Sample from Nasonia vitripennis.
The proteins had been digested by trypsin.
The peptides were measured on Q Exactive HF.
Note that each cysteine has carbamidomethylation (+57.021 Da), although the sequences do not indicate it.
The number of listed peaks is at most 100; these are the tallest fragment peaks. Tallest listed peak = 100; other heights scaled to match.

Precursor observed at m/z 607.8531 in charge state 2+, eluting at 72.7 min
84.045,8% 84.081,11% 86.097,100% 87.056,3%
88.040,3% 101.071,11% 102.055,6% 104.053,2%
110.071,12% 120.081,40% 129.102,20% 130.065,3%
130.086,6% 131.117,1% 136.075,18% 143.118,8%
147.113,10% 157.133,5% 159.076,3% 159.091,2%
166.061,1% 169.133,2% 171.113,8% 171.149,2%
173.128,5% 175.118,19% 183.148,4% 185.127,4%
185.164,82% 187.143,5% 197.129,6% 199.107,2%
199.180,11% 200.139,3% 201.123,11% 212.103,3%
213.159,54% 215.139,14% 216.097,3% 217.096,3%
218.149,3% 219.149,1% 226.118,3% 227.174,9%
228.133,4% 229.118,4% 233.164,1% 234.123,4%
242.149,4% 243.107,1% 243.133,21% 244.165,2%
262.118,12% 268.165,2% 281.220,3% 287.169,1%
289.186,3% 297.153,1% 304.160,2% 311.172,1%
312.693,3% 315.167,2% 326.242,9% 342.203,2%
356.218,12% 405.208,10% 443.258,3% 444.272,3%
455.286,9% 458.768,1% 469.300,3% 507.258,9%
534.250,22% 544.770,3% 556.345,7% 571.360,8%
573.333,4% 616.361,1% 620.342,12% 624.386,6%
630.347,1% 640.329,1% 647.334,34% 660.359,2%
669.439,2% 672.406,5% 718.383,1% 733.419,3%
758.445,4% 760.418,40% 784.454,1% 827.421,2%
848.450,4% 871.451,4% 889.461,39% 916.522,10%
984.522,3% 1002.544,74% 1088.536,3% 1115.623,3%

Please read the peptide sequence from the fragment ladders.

Precursor m/z 607.8531 at 2+ works out to 1213.692 Da neutral mass.

Take water plus a proton (19.018) as the start and read the y series from the C-terminus:
y1 175.118: +156.100 = R
y2 304.160: +129.042 = E
y3 405.208: +101.048 = T
y4 534.250: +129.042 = E
y5 647.334: +113.084 = L/I
y6 760.418: +113.084 = L/I
y7 889.461: +129.043 = E
y8 1002.544: +113.083 = L/I
y9 1115.623: +113.079 = L/I
From the last y ion to the intact peptide (MH+): 99.08 = V

The b ions, taken from the N-terminus, build up from a proton (1.007):
b2 213.159: +212.152 = maybe L/I + V; order not shown
b3 326.242: +113.083 = L/I
b4 455.286: +129.044 = E

The spectrum is assigned to VILELIETER, calculated mass 1213.692 Da. These steps cannot tell L from I.

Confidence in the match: 99%
Fragment ions: 175.118 -> y1; 304.160 -> y2; 405.208 -> y3; 534.250 -> y4; 647.334 -> y5; 760.418 -> y6; 889.461 -> y7; 1002.544 -> y8; 1115.623 -> y9; 213.159 -> b2; 326.242 -> b3; 455.286 -> b4; 315.167 -> y5-H2O²⁺; 871.451 -> y7-H2O; 185.164 -> a2; 199.180 -> int. IL-CO; 215.139 -> int. LE-CO; 227.174 -> int. IL; 243.133 -> int. LE; 356.218 -> int. ILE; 469.300 -> int. ILEL; 84.045 -> imm(E-H2O); 86.097 -> imm(L/I); 102.055 -> imm(E)